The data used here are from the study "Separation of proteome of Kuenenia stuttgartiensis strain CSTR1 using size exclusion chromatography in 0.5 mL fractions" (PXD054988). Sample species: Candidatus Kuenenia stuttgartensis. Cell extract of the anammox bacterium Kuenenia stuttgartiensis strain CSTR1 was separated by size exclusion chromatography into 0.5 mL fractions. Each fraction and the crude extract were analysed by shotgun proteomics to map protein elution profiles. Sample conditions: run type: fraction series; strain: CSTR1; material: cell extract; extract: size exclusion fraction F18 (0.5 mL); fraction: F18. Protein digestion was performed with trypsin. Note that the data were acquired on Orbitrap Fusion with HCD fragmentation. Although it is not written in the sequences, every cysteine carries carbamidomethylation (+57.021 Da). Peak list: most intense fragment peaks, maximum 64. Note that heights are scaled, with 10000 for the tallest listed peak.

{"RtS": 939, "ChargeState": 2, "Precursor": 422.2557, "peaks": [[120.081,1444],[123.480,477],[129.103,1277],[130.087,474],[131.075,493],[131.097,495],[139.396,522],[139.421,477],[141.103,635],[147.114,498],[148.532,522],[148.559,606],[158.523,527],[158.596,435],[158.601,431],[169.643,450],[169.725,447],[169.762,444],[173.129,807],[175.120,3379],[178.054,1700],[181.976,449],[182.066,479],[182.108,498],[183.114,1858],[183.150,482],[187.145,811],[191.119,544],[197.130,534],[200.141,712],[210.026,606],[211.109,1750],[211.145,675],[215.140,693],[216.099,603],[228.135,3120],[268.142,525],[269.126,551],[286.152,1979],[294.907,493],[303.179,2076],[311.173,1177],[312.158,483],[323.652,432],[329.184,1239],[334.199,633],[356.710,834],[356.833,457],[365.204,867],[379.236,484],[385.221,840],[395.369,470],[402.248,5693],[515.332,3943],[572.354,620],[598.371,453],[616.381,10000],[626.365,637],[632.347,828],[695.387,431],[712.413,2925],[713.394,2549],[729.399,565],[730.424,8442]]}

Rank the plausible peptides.
#1 INTLVQR (0.99)

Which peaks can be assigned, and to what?
- y1, 175.120
- internal TL-CO, 187.145
- internal TL-H2O, 197.130
- a2, 200.141
- b2-NH3, 211.109
- internal TL, 215.140
- internal NT, 216.099
- b2, 228.135
- y2-NH3, 286.152
- y2, 303.179
- b3-H2O, 311.173
- b3-NH3, 312.158
- b3, 329.184
- y6-H2O^2, 356.710
- y3-NH3, 385.221
- y3, 402.248
- y4, 515.332
- y5-H2O, 598.371
- y5, 616.381
- y6-H2O, 712.413
- y6-NH3, 713.394
- y6, 730.424

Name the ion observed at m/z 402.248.
The ion at m/z 402.248 is y3, corresponding to the last 3 residues (VQR), charge 1+.

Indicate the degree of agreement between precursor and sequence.
Expected m/z 422.2560; deviation -0.7 ppm.

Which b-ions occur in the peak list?
b2 and b3.